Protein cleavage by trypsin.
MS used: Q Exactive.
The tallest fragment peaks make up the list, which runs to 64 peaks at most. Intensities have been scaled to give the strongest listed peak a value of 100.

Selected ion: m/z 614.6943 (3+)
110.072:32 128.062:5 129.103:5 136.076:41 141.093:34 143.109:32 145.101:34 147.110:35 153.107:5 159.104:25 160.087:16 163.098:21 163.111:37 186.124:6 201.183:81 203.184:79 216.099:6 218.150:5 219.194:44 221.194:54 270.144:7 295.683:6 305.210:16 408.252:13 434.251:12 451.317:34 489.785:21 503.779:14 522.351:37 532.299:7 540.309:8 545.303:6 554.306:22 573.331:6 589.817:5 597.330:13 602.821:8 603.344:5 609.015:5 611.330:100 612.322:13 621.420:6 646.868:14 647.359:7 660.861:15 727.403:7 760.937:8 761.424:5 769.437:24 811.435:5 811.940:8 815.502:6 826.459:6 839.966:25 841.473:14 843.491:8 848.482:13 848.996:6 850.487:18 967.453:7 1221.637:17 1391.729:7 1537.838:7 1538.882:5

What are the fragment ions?
451.32 -> y1, 522.35 -> y2, 621.42 -> y3, 434.25 -> b1, 295.68 -> b2^2, 843.49 -> b5, 503.78 -> b6^2, 554.31 -> b7^2, 1221.64 -> b8, 611.33 -> b8^2, 660.86 -> b9^2, 1391.73 -> b10, 573.33 -> b2-17, 727.40 -> b4-17, 826.46 -> b5-17, 545.30 -> b7-18^2, 602.82 -> b8-17^2, 815.50 -> a5, 609.02 -> precursor-17^3, 136.08 -> imm Y, 305.21 -> tag ion

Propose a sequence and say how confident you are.
(itraq8)-ERPGVYTNVAK(itraq8) (99%)

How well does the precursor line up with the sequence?
The calculated m/z comes out at 614.6946, for an error of -0.5 ppm.

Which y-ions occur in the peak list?
y1, y2 and y3.

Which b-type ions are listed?
b1, b2, b5, b6, b7, b8, b9 and b10.